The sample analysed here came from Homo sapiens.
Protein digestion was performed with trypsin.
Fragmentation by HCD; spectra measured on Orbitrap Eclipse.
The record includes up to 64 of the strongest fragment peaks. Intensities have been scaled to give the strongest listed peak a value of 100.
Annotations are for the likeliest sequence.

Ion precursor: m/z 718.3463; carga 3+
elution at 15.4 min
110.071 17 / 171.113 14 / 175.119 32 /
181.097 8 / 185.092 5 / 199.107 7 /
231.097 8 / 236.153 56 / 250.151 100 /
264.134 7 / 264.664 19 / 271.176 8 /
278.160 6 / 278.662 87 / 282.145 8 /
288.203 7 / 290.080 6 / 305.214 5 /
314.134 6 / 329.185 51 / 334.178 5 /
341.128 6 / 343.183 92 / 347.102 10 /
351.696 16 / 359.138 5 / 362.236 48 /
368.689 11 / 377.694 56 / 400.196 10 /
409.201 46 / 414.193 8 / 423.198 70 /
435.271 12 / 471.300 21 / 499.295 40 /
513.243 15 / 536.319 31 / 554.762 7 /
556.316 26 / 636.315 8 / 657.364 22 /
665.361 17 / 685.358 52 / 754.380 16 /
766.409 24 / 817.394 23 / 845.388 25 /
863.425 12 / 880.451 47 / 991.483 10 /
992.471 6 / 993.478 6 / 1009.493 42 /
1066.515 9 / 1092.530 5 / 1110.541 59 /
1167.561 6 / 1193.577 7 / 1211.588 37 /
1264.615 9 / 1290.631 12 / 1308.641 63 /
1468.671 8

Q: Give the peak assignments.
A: y1 = 175.119 | y2 = 288.203 | y3 = 435.271 | y4 = 536.319 | y5 = 665.361 | y6 = 766.409 | y7 = 880.451 | y8 = 1009.493 | y9 = 1110.541 | y10 = 1211.588 | y11 = 1308.641 | y12 = 1468.671 | b1 = 362.236 | b2 = 499.295 | b2++ = 250.151 | b3 = 556.316 | b3++ = 278.662 | b4 = 685.358 | b4++ = 343.183 | b5 = 845.388 | b5++ = 423.198 | y2-NH3 = 271.176 | y7-NH3 = 863.425 | y8-H2O = 991.483 | y8-NH3 = 992.471 | y9-H2O = 1092.530 | y10-H2O = 1193.577 | y11-H2O = 1290.631 | b4-H2O++ = 334.178 | b5-H2O++ = 414.193 | b7-H2O++ = 513.243 | a2 = 471.300 | a4 = 657.364 | a5 = 817.394 | int(PT-CO) = 171.113 | int(PT-H2O) = 181.097 | int(PT) = 199.107 | int(TE) = 231.097 | int(EC[Carbamidomethyl]) = 290.080 | int(C[Carbamidomethyl]PT-H2O) = 341.128 | int(GEC[Carbamidomethyl]) = 347.102 | int(C[Carbamidomethyl]PT) = 359.138 | imm. H = 110.071 | tag ion = 305.214 | y8-NH3 13C = 993.478

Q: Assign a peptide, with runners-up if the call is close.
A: [TMTpro]-GHGEC[Carbamidomethyl]PTTENTETFIR [0.99]

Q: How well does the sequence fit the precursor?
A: We calculate m/z 718.3466, so the error is -0.4 ppm.

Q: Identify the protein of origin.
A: mRNA-capping enzyme (RNGTT, O60942), residues 93 to 108.

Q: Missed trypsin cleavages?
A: None present.